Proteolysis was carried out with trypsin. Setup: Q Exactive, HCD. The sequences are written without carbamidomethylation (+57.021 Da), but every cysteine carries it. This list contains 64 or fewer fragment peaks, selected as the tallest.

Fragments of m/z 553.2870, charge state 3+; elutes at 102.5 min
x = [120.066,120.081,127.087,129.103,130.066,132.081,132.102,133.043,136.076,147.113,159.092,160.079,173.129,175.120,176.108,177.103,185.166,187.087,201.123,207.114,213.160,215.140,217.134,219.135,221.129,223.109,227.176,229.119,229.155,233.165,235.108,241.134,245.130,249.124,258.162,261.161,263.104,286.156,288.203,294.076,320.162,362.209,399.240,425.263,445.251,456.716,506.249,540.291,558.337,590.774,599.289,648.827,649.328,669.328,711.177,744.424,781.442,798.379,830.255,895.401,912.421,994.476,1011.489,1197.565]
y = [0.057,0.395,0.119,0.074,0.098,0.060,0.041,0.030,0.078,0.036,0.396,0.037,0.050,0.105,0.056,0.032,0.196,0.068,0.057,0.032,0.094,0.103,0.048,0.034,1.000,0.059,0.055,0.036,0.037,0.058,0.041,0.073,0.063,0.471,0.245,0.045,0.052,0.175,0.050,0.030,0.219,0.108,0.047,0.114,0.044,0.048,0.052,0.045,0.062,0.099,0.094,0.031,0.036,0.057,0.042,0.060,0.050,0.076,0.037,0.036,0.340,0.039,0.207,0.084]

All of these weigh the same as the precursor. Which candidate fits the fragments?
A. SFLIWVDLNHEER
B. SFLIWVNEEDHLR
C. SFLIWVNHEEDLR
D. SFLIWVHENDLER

Option: B; peptide: SFLIWVNEEDHLR.

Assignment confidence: very strong
Identified fragments:
| m/z | ion |
|---|---|
| 120.081 | Imm-F |
| 159.092 | Imm-W |
| 175.120 | y1 |
| 207.114 | a2 |
| 235.108 | b2 |
| 288.203 | y2 |
| 399.240 | internal-IWV |
| 425.263 | y3 |
| 456.716 | y7^2+ |
| 506.249 | y8^2+ |
| 540.291 | y4 |
| 590.774 | y9-17^2+ |
| 599.289 | y9^2+ |
| 669.328 | y5 |
| 798.379 | y6 |
| 895.401 | y7-17 |
| 912.421 | y7 |
| 1011.489 | y8 |
| 1197.565 | y9 |